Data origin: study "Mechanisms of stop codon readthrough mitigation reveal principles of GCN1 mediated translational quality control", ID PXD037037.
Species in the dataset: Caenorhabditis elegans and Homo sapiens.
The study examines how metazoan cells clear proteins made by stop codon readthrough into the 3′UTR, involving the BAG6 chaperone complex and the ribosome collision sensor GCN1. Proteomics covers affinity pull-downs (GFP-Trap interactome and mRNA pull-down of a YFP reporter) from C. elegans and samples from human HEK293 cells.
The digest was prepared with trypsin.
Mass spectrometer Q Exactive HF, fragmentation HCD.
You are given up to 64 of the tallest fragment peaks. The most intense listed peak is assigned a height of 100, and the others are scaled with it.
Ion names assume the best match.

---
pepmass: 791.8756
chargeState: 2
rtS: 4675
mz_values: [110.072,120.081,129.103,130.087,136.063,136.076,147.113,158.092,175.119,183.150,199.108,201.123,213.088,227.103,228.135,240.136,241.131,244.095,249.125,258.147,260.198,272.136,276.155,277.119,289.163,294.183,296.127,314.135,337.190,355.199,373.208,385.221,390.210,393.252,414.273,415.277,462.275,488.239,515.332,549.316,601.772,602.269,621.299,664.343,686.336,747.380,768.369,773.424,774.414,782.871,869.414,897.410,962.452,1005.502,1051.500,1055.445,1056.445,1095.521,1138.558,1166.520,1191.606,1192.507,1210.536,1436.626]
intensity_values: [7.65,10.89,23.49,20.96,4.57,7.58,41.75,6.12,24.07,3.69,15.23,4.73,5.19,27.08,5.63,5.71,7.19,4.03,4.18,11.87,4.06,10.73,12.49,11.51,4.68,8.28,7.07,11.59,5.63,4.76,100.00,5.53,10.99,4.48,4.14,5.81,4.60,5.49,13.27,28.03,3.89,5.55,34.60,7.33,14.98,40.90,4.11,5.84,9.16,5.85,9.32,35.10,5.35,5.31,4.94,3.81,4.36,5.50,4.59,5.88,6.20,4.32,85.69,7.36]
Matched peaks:
147.11  y1
276.16  y2
373.21  y3
488.24  y4
686.34  y6
962.45  y8
621.30  b5
768.37  b6
897.41  b7
1095.52  b9
1210.54  b10
1436.63  b12
129.10  y1-H2O
130.09  y1-NH3
258.15  y2-H2O
355.20  y3-H2O
241.13  b2-NH3
869.41  a7
782.87  p-H2O^2+
199.11  PT internal
213.09  DP internal
227.10  EP internal
249.13  TF internal
277.12  FE internal
296.13  PTD-H2O internal
314.14  PTD internal
120.08  imm(F)
Sequences that fit:
#1 TRTFDFEPTDPEK, high
Elemental formula: C70H103N17O25
Intensity explained: 64%
Bonds covered: 7 of 12
Source protein: Glutamine synthetase (gln-3, Q9U307)
Residues: 49-61
Organism: Caenorhabditis elegans
Observed mass: 1581.737 Da
Order not shown by the fragments: T1-D5, P8-T9